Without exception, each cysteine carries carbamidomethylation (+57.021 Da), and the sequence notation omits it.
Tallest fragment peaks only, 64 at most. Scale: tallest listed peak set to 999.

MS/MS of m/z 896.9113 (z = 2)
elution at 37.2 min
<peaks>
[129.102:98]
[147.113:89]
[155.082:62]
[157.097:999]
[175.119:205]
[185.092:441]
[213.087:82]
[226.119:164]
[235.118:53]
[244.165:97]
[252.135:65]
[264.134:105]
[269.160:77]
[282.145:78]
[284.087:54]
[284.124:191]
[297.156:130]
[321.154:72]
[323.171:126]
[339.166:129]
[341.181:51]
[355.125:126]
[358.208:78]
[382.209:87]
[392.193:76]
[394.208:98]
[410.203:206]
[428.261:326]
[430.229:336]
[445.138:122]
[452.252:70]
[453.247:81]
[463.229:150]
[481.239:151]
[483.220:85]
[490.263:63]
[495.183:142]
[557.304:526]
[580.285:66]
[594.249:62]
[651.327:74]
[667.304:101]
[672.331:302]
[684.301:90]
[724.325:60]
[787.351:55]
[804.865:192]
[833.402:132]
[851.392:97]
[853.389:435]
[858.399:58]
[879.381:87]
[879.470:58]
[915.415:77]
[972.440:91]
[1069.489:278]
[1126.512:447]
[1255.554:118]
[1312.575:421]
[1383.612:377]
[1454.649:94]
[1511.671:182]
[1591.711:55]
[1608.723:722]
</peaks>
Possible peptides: {"SPPGAAGEGPGGADDEGPVR": "very high, 99%"}
PTMs: none
Elemental formula: C73H113N23O30
Calculated monoisotopic mass: 1791.8024 Da
Precursor error: +3.2 ppm
Protein: Protein phosphatase 1 regulatory subunit 14B (PPP1R14B, Q96C90)
Location: 32-51
Protein's organism: Homo sapiens
Precursor neutral mass: 1791.808 Da
Residues the ladder does not order: G17-V19
Matched peaks:
m/z 155.08: int. PG
m/z 157.10: a2
m/z 175.12: y1
m/z 185.09: b2
m/z 226.12: int. PGA
m/z 252.14: int. PPG
m/z 264.13: b3-18
m/z 282.15: b3
m/z 284.12: int. EGP
m/z 297.16: int. PGAA
m/z 321.15: b4-18
m/z 323.17: int. PPGA
m/z 339.17: b4
m/z 382.21: a5
m/z 392.19: b5-18
m/z 394.21: int. PPGAA
m/z 410.20: b5
m/z 428.26: y4
m/z 453.25: a6
m/z 463.23: b6-18
m/z 481.24: b6
m/z 483.22: int. PGAAGE
m/z 557.30: y5
m/z 667.30: b8
m/z 672.33: y6
m/z 724.33: b9
m/z 787.35: y7
m/z 804.87: y18^2
m/z 853.39: y19^2
m/z 858.40: y8
m/z 915.42: y9
m/z 972.44: y10
m/z 1069.49: y11
m/z 1126.51: y12
m/z 1255.55: y13
m/z 1312.58: y14
m/z 1383.61: y15
m/z 1454.65: y16
m/z 1511.67: y17
m/z 1608.72: y18

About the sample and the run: Sample origin: Homo sapiens. Fragment ions were generated by HCD.